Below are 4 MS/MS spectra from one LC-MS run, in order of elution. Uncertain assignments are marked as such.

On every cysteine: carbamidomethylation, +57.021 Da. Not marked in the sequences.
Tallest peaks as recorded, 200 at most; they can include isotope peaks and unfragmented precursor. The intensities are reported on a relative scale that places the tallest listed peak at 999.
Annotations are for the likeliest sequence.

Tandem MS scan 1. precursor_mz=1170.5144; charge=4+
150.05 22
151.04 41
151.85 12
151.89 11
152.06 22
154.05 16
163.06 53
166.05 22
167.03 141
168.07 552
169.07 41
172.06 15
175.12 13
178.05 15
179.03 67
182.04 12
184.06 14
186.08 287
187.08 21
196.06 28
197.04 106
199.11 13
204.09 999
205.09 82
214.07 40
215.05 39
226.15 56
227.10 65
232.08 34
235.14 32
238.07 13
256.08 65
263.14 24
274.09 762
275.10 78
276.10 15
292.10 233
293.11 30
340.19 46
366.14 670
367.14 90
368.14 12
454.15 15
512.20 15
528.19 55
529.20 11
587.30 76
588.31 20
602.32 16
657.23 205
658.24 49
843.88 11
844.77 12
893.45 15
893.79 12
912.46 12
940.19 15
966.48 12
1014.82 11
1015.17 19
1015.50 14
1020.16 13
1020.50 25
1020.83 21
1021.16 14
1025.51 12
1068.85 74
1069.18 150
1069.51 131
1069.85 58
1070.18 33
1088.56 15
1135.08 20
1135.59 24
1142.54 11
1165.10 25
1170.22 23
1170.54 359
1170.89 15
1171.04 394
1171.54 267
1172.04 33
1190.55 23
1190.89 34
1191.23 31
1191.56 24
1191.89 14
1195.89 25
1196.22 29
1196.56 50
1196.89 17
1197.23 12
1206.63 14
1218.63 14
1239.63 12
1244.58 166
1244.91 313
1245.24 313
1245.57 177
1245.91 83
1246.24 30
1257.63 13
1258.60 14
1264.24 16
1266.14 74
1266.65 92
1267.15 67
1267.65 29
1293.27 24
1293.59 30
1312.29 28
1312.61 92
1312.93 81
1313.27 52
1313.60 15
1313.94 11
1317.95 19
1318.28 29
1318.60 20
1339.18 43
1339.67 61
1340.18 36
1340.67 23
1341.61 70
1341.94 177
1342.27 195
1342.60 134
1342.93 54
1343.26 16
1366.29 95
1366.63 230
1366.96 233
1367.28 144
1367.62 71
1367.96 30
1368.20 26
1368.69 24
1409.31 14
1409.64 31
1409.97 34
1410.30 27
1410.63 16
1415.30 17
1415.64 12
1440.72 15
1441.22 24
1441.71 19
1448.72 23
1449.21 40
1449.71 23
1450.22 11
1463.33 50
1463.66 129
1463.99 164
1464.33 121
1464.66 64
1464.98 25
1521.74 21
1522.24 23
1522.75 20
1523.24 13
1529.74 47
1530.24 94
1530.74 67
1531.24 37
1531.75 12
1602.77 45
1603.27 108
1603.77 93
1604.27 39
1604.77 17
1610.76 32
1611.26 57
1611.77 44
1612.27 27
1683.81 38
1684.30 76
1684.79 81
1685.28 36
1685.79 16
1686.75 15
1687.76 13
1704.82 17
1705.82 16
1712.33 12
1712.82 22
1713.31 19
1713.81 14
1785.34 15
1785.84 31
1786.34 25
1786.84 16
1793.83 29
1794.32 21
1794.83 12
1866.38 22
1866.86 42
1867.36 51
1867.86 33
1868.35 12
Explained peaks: none made
Best candidate: unidentified
Measured neutral mass: 4678.028 Da

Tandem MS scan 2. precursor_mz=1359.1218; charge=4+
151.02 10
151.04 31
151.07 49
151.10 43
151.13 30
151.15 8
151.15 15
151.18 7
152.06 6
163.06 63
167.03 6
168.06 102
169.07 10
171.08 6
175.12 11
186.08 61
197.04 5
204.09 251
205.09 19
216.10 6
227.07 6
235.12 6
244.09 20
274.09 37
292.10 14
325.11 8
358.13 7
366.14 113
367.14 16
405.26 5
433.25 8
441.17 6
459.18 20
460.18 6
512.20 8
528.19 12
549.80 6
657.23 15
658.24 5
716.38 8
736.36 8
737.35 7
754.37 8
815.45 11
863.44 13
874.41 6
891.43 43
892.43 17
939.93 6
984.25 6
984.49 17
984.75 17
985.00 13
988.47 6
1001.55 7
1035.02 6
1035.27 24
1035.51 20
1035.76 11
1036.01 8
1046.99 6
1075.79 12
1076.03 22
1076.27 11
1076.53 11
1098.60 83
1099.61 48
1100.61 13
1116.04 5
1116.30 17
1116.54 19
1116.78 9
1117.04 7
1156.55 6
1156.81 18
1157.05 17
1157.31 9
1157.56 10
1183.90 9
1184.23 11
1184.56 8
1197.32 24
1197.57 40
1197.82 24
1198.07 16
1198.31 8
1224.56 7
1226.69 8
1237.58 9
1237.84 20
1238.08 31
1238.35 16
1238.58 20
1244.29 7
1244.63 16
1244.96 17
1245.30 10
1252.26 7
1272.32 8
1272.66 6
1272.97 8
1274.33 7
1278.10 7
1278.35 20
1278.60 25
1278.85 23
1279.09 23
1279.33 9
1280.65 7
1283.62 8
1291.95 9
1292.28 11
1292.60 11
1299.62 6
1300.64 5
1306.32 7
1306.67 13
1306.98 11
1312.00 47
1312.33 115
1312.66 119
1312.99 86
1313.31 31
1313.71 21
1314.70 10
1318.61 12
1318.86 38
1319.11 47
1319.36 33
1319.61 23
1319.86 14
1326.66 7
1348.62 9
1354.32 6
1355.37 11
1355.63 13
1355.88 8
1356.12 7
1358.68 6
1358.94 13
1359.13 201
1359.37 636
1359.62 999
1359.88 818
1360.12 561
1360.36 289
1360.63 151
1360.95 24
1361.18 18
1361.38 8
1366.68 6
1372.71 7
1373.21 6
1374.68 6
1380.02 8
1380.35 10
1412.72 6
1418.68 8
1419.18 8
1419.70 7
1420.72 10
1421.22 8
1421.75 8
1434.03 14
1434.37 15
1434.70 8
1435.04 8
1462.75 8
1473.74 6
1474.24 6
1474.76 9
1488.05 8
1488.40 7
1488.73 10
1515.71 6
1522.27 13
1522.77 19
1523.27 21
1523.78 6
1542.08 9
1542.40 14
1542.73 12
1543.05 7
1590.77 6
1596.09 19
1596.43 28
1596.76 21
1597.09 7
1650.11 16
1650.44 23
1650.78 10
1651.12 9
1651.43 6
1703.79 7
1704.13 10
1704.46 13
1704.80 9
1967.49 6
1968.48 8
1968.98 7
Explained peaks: y1+ at 175.12, y5+ at 716.38, y6+ at 815.45, y8+ at 1001.55, y9+ at 1098.60, y10+ at 1226.69, y11+ at 1313.71, y27++ at 1420.72, b2+ at 244.09, b3+ at 358.13, b4+ at 459.18, b7+ at 754.37, b8+ at 891.43, b12+ at 1283.62, b2-NH3+ at 227.07, b4-H2O+ at 441.17, b7-H2O+ at 736.36, b7-NH3+ at 737.35, b8-NH3+ at 874.41, a2+ at 216.10, a8+ at 863.44, HexNAc-2H2O at 168.06, HexNAc-H2O at 186.08, HexNAc at 204.09, HexHexNAc at 366.14, Hex2HexNAc at 528.19, Y1++++ at 984.25, Y2++++ at 1035.02, Y0+++ at 1244.29, Y1+++ at 1312.00, precursor++++ at 1359.13, internal HP at 235.12, internal PVVH at 433.25, HexNAc-2H2O isotope at 169.07, HexNAc isotope at 205.09, HexHexNAc isotope at 367.14, b4+ isotope at 460.18, b8+ isotope at 892.43, Y1++++ isotope at 984.49, Y1++++ 2nd isotope at 984.75, Y1++++ 3rd isotope at 985.00, Y2++++ isotope at 1035.27, Y2++++ 2nd isotope at 1035.51, Y2++++ 3rd isotope at 1035.76, y9+ isotope at 1099.61, y9+ 2nd isotope at 1100.61, Y0+++ isotope at 1244.63, Y0+++ 2nd isotope at 1244.96, Y0+++ 3rd isotope at 1245.30, Y1+++ isotope at 1312.33, Y1+++ 2nd isotope at 1312.66, Y1+++ 3rd isotope at 1312.99, y11+ isotope at 1314.70, precursor++++ isotope at 1359.37, precursor++++ 2nd isotope at 1359.62, precursor++++ 3rd isotope at 1359.88, y27++ isotope at 1421.22
Best candidate: DQNTPVVHPPPTPGSCGHGGVVNISKPSVVQLNWR, glycosylated (about 1703 Da of glycan, composition uncertain)
Assignment confidence: 0.90
Measured neutral mass: 5432.458 Da

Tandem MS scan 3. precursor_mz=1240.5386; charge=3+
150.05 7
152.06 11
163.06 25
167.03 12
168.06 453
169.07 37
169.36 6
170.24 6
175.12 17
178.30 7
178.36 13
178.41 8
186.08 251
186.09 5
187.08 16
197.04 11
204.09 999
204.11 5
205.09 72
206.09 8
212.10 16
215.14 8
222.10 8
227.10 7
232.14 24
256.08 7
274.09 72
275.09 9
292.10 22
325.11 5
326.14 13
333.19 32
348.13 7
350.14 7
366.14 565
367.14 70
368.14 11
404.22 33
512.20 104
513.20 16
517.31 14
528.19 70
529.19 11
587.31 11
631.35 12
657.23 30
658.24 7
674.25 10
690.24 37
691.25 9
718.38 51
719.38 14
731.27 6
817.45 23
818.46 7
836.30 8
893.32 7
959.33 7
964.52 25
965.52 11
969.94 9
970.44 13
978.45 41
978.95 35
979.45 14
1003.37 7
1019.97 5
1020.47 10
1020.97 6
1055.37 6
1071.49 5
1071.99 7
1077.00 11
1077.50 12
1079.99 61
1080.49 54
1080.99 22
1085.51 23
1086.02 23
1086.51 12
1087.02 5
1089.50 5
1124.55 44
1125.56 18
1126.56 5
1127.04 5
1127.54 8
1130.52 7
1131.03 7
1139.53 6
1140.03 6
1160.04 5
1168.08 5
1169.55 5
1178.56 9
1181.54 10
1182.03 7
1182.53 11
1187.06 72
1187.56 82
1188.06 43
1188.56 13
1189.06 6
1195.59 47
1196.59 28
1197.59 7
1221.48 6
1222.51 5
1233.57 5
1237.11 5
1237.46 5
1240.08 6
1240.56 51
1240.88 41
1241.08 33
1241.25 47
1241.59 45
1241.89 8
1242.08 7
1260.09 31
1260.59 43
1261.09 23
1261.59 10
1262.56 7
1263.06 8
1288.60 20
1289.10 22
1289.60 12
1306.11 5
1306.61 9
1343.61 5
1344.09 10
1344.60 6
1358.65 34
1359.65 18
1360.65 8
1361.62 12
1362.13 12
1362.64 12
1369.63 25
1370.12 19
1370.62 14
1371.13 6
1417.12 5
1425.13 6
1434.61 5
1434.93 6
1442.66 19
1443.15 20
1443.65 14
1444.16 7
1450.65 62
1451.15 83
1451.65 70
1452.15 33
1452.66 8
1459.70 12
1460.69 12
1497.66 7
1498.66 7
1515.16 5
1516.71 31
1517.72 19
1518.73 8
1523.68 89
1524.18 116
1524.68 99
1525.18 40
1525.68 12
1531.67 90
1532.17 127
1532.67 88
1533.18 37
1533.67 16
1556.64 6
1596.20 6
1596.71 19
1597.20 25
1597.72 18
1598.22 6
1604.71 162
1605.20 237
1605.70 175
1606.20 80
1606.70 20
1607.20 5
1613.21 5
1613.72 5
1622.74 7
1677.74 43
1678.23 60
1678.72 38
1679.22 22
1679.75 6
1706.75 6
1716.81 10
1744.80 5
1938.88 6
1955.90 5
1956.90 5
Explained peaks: y1+ at 175.12, y2+ at 232.14, y3+ at 333.19, y4+ at 404.22, y5+ at 517.31, y6+ at 631.35, y7+ at 718.38, y8+ at 817.45, y9+ at 964.52, y10+ at 1124.55, y11+ at 1195.59, y12+ at 1358.65, y13+ at 1459.70, y14+ at 1516.71, y18++ at 978.45, y13-NH3+ at 1442.66, y19-NH3++ at 1020.47, HexNAc-2H2O at 168.06, HexNAc-H2O at 186.08, HexNAc at 204.09, HexHexNAc at 366.14, HexHexNAcFuc at 512.20, Hex2HexNAc at 528.19, Y0++ at 1085.51, Y1++ at 1187.06, Y1+Fuc++ at 1260.09, Y2++ at 1288.60, Y2+Fuc++ at 1361.62, Y3++ at 1369.63, Y4++ at 1450.65, Y5++ at 1531.67, internal PN at 212.10, internal PNN at 326.14, HexNAc-2H2O isotope at 169.07, HexNAc-H2O isotope at 187.08, HexNAc isotope at 205.09, HexNAc 2nd isotope at 206.09, HexHexNAc isotope at 367.14, HexHexNAc 2nd isotope at 368.14, HexHexNAcFuc isotope at 513.20, Hex2HexNAc isotope at 529.19, y7+ isotope at 719.38, y8+ isotope at 818.46, y9+ isotope at 965.52, y18++ isotope at 978.95, y18++ 2nd isotope at 979.45, y19-NH3++ isotope at 1020.97, Y0++ isotope at 1086.02, Y0++ 2nd isotope at 1086.51, Y0++ 3rd isotope at 1087.02, y10+ isotope at 1125.56, y10+ 2nd isotope at 1126.56, Y1++ isotope at 1187.56, Y1++ 2nd isotope at 1188.06, Y1++ 3rd isotope at 1188.56, y11+ isotope at 1196.59, y11+ 2nd isotope at 1197.59, Y1+Fuc++ isotope at 1260.59, Y1+Fuc++ 2nd isotope at 1261.09, Y1+Fuc++ 3rd isotope at 1261.59, Y2++ isotope at 1289.10, Y2++ 2nd isotope at 1289.60, y12+ isotope at 1359.65, y12+ 2nd isotope at 1360.65, Y2+Fuc++ isotope at 1362.13, Y3++ isotope at 1370.12, Y3++ 2nd isotope at 1370.62, Y3++ 3rd isotope at 1371.13, y13-NH3+ isotope at 1443.65, Y4++ isotope at 1451.15, Y4++ 2nd isotope at 1451.65, Y4++ 3rd isotope at 1452.15, y14+ isotope at 1517.72, y14+ 2nd isotope at 1518.73, Y5++ isotope at 1532.17, Y5++ 2nd isotope at 1532.67, Y5++ 3rd isotope at 1533.18
Best candidate: ITPNNNGTYACFVSNLATGR carrying about 1550 Da of N-glycan of unsettled composition
Assignment confidence: 0.90
Measured neutral mass: 3718.594 Da

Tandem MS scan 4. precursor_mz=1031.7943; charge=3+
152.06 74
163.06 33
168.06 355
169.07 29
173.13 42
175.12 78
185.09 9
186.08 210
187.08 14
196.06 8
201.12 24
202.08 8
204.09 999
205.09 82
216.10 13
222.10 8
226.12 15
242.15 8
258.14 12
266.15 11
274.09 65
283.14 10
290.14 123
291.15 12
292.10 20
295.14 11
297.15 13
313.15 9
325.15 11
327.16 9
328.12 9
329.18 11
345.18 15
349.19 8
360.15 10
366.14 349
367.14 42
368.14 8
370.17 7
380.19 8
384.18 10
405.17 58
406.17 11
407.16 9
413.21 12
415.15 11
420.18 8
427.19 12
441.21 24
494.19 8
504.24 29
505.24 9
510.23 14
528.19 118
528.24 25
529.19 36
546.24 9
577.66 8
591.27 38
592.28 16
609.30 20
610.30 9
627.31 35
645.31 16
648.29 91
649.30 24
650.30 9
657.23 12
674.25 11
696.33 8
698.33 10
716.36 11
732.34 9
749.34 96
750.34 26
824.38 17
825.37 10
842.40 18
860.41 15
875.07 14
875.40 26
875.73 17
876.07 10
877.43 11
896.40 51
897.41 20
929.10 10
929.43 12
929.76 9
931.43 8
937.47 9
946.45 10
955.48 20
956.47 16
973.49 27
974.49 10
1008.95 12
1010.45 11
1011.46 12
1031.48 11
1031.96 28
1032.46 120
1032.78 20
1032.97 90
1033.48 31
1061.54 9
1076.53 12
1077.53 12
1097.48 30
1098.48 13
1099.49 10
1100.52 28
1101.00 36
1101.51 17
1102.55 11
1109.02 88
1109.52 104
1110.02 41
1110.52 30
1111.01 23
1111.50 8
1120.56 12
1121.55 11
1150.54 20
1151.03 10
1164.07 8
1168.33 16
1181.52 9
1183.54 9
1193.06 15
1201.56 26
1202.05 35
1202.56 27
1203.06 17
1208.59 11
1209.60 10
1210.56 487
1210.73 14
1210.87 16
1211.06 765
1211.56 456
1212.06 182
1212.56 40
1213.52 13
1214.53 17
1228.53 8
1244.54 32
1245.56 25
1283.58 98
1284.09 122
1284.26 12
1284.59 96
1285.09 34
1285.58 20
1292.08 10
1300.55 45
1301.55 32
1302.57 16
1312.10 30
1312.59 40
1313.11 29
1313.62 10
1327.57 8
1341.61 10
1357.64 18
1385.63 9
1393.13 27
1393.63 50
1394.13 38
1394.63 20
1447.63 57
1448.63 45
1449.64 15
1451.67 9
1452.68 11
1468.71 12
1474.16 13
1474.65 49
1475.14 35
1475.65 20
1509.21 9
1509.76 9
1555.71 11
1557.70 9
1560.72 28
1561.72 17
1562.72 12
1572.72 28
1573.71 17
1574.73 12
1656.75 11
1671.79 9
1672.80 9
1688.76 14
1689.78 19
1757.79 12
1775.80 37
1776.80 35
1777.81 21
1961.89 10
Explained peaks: y1+ at 175.12, y2+ at 290.14, y3+ at 405.17, y4+ at 504.24, y5+ at 591.27, y6+ at 648.29, y7+ at 749.34, y8+ at 896.40, y9+ at 1010.45, y10+ at 1097.48, y11+ at 1244.54, y12+ at 1357.64, y14+ at 1572.72, y20++ at 1008.95, b2+ at 201.12, b3+ at 258.14, b4+ at 345.18, b8+ at 645.31, b10+ at 860.41, b11+ at 973.49, b12+ at 1120.56, b15+ at 1468.71, y14-NH3+ at 1555.71, b5-H2O+ at 384.18, b6-H2O+ at 441.21, b7-H2O+ at 528.24, b8-H2O+ at 627.31, b10-H2O+ at 842.40, b11-H2O+ at 955.48, b12-H2O+ at 1102.55, a2+ at 173.13, HexNAc-2H2O at 168.06, HexNAc-H2O at 186.08, HexNAc at 204.09, HexHexNAc at 366.14, Hex2HexNAc at 528.19, Y2+++ at 875.07, Y0++ at 1109.02, Y1++ at 1210.56, Y1+Fuc++ at 1283.58, Y2++ at 1312.10, Y3++ at 1393.13, Y4++ at 1474.16, internal SN at 202.08, internal SQ at 216.10, internal QL at 242.15, internal SQL at 329.18, internal NFTG at 420.18, HexNAc-2H2O isotope at 169.07, HexNAc-H2O isotope at 187.08, HexNAc isotope at 205.09, y2+ isotope at 291.15, HexHexNAc isotope at 367.14, HexHexNAc 2nd isotope at 368.14, y3+ isotope at 406.17, y4+ isotope at 505.24, Hex2HexNAc isotope at 529.19, y5+ isotope at 592.28, y6+ isotope at 649.30, y6+ 2nd isotope at 650.30, y7+ isotope at 750.34, Y2+++ isotope at 875.40, Y2+++ 2nd isotope at 875.73, Y2+++ 3rd isotope at 876.07, y8+ isotope at 897.41, b11-H2O+ isotope at 956.47, y9+ isotope at 1011.46, y10+ isotope at 1098.48, Y0++ isotope at 1109.52, Y0++ 2nd isotope at 1110.02, Y0++ 3rd isotope at 1110.52, Y1++ isotope at 1211.06, Y1++ 2nd isotope at 1211.56, Y1++ 3rd isotope at 1212.06, Y1+Fuc++ isotope at 1284.09, Y1+Fuc++ 2nd isotope at 1284.59, Y1+Fuc++ 3rd isotope at 1285.09, Y2++ isotope at 1312.59, Y2++ 2nd isotope at 1313.11, Y2++ 3rd isotope at 1313.62, Y3++ isotope at 1393.63, Y3++ 2nd isotope at 1394.13, Y3++ 3rd isotope at 1394.63, y14+ isotope at 1573.71, y14+ 2nd isotope at 1574.73
Best candidate: SLGSGGSVSQLFSNFTGSVDDR carrying about 876 Da of N-glycan of unsettled composition
Assignment confidence: 0.90
Measured neutral mass: 3092.361 Da

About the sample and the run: The peptides come from proteins digested with trypsin. Fragmentation by HCD.